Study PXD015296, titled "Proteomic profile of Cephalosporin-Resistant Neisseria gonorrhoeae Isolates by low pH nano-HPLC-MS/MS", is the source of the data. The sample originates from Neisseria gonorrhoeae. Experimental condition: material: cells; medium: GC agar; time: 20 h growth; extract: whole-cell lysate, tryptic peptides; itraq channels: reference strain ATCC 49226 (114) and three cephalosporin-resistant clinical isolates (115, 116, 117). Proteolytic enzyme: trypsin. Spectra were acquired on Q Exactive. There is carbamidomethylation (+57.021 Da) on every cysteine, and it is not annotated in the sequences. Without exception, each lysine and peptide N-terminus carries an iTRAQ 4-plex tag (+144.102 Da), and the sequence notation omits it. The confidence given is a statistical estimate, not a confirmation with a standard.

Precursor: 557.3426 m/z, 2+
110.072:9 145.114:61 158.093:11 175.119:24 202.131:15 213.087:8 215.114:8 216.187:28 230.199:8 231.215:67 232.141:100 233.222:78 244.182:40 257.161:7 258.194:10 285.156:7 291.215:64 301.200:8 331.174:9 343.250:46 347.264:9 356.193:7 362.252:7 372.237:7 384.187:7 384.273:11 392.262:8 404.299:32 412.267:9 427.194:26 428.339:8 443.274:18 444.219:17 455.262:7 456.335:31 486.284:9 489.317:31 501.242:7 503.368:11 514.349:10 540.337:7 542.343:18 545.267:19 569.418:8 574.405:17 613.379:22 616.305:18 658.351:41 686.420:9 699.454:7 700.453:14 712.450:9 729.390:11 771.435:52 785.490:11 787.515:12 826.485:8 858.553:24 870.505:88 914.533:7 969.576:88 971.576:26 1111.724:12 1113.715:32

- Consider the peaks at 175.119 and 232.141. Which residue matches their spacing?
  The residue matching the gap of 57.022 is glycine (G), residue mass 57.021.

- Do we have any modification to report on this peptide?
  None to report.

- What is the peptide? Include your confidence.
  VVILTPDGR
Conf.: 99%

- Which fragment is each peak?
  - 158.093: y1-NH3
- 175.119: y1
- 215.114: y2-NH3
- 216.187: a1
- 232.141: y2
- 244.182: b1
- 343.250: b2
- 427.194: y4-NH3
- 428.339: a3
- 444.219: y4
- 456.335: b3
- 545.267: y5
- 569.418: b4
- 658.351: y6
- 771.435: y7
- 870.505: y8

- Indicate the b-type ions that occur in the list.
  b1, b2, b3 and b4.